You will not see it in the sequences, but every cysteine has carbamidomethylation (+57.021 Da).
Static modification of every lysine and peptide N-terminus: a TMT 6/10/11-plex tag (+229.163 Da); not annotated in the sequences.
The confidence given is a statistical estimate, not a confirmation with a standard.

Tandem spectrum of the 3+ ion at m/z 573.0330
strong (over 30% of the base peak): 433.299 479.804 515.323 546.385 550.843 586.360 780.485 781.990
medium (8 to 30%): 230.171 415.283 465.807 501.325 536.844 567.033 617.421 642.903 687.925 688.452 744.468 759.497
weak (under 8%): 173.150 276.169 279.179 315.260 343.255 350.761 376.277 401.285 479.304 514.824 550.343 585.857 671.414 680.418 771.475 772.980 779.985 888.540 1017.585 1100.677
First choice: LKEEAAALGK, 99%
PTMs: only the fixed ones | Theoretical neutral mass: 1716.0754 Da | Share of listed intensity explained: 62% | Bonds covered: 9 of 9 | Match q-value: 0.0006
Assignments: 230.17 = intact tag, 315.26 = a1, 343.26 = b1, 350.76 = b2(2+), 376.28 = y1, 415.28 = b3(2+), 433.30 = y2, 479.80 = b4(2+), 515.32 = b5(2+), 546.39 = y3, 550.84 = b6(2+), 567.03 = prec-H2O(3+), 586.36 = b7(2+), 617.42 = y4, 642.90 = b8(2+), 671.41 = b9(2+), 687.93 = y9(2+), 688.45 = y5, 759.50 = y6, 888.54 = y7, 1017.59 = y8, 1100.68 = b6

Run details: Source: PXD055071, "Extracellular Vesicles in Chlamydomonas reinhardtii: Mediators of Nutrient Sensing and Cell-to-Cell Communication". Sample species: Chlamydomonas reinhardtii. Recorded for this sample: material: extracellular vesicles from culture medium. Proteins were proteolysed with trypsin. Instrument = Orbitrap Fusion; fragmentation = HCD.